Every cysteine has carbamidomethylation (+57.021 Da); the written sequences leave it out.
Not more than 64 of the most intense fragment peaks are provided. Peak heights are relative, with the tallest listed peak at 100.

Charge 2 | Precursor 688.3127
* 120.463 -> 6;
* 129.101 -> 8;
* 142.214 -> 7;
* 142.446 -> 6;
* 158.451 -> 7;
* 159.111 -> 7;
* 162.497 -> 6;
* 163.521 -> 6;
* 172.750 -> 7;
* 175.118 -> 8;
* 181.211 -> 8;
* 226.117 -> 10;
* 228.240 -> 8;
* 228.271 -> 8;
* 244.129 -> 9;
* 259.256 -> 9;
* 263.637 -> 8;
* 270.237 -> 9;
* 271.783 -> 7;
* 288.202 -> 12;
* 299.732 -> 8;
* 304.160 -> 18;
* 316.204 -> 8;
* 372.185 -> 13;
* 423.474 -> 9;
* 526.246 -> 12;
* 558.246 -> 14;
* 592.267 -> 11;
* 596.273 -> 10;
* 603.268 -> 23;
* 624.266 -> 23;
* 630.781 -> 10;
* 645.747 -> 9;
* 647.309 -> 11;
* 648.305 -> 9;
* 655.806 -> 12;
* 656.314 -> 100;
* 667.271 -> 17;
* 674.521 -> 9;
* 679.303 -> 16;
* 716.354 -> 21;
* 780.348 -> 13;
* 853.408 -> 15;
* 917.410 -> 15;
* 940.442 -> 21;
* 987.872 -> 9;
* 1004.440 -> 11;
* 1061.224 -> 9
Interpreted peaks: y1 175.118 | b2-H2O 226.117 | b2 244.129 | y2 304.160 | b3 372.185 | y9-NH3++ 558.246 | y10-CH4SO++ 592.267 | b5 596.273 | y5-CH4SO 603.268 | y10++ 624.266 | prec-CH4SO++ 656.314 | y5 667.271 | prec-H2O++ 679.303 | y6-CH4SO 716.354 | y6 780.348 | y7-CH4SO 853.408 | y7 917.410 | y8-CH4SO 940.442 | y8 1004.440
Rank 1: KDQSHLSM[Oxidation]EER (firm, 99%)
PTMs: oxidation on M8 | Chemical formula: C54H90N18O22S | Monoisotopic mass: 1374.6198 Da | Explained intensity: 60% | Cleavages seen: 8 of 10 | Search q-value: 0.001 | Order taken from the database: S7-E9

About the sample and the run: Digestion protease: trypsin. Instrument and fragmentation method: Orbitrap Fusion Lumos, HCD.